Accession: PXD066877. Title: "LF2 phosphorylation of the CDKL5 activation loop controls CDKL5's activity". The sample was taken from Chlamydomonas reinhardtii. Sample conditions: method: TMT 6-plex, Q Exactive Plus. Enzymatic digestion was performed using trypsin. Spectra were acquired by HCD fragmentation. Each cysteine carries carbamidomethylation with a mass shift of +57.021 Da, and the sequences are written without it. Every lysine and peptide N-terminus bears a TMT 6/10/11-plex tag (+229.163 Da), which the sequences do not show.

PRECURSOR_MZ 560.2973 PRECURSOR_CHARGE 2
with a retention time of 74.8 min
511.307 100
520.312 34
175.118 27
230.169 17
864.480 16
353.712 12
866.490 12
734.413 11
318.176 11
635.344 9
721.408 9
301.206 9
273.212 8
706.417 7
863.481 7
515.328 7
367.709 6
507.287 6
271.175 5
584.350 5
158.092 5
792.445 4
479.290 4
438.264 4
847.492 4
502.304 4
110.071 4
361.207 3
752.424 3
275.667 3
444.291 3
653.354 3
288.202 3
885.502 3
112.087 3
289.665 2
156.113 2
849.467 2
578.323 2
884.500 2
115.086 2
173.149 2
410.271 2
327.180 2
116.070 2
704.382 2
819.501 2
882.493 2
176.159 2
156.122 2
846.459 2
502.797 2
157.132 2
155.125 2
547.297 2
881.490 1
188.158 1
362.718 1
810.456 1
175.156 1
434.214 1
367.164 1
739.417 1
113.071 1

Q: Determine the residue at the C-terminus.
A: Arginine [R].

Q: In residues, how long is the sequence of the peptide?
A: It has 8 residues.

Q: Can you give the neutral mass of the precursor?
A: 1118.580 Da = 2 × (m/z − 1.00728).

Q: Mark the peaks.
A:
175.12 → y1 +R
288.20 → y2 +L
444.29 → y4 +GV
515.33 → y5 +A
301.21 → b1 +A
438.26 → b2 +H
367.16 → b5 2+ +S[Phospho]AG
158.09 → y1-NH3
271.18 → y2-NH3
584.35 → y6-H3PO4
721.41 → y7-H3PO4
361.21 → y7-H3PO4 2+
507.29 → b3-H3PO4
578.32 → b4-H3PO4
289.67 → b4-H3PO4 2+
635.34 → b5-H3PO4
318.18 → b5-H3PO4 2+
734.41 → b6-H3PO4
367.71 → b6-H3PO4 2+
847.49 → b7-H3PO4
273.21 → a1
410.27 → a2
511.31 → prec-H3PO4 2+
110.07 → Imm-H
112.09 → Imm-R-NH3
230.17 → tag ion

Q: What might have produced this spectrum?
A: AHS[Phospho]AGVLR [99%]